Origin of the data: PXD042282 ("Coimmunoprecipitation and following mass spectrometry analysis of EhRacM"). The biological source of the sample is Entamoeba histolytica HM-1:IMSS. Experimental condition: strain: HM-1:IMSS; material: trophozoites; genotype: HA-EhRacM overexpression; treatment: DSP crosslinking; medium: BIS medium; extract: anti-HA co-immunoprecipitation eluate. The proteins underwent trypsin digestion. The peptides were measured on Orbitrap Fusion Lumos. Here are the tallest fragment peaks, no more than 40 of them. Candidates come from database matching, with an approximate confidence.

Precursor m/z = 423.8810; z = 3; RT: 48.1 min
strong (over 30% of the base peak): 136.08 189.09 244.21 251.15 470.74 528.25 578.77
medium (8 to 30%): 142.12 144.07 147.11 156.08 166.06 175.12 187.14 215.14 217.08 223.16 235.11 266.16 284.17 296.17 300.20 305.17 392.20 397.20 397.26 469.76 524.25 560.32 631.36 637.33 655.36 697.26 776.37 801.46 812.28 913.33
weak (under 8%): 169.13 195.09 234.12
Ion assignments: {"578.77": "y10++", "470.74": "y8++", "528.25": "y9++", "187.14": "a2", "147.11": "y1", "392.20": "y3", "397.20": "y7++", "215.14": "b2", "776.37": "y7-NH3"}
First choice: ITDFGTSRMNK, secure
Modified residues: none
Elemental formula: C53H88N16O18S
Calculated mass: 1268.6183 Da
Cleavages seen: 6 of 10
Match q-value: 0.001
Protein: Protein kinase, putative (EHI_057680, C4M700)
Protein's organism: Entamoeba histolytica
Measured neutral mass: 1268.621 Da
Residues whose order the peaks leave open: G5-R8, M9-N10
Likely co-fragmented peptide: DTLHGLAYLHK/3 at m/z 423.23, with b2 217.08, y2 284.17, y3 397.26, b5 524.25, y4 560.32, y5 631.36, b6 637.33, y7 801.46